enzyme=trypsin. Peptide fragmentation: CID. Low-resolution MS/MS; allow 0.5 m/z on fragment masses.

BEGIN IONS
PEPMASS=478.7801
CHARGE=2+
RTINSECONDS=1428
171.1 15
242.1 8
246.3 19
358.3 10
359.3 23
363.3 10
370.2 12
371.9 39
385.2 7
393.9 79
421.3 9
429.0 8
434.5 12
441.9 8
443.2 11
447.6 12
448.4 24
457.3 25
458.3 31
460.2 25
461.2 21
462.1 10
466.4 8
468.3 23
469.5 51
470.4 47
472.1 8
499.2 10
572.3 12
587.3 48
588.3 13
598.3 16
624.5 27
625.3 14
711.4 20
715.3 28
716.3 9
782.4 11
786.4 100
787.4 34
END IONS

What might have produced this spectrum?
AVAQEVLAR
Match confidence: 0.99
Alternatives: none in contention

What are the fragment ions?
246.3	y2
359.3	y3
458.3	y4
587.3	y5
715.3	y6
358.3	y6++
786.4	y7
393.9	y7++
443.2	y8++
171.1	b2
242.1	b3
370.2	b4
499.2	b5
598.3	b6
711.4	b7
782.4	b8
469.5	p-H2O++
588.3	y5 isotope
716.3	y6 isotope
787.4	y7 isotope

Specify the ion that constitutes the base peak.
That peak, m/z 786.4, is y7: the last 7 residues (AQEVLAR), charge 1+.

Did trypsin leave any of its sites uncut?
None present.

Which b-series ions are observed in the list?
b2, b3, b4, b5, b6, b7 and b8.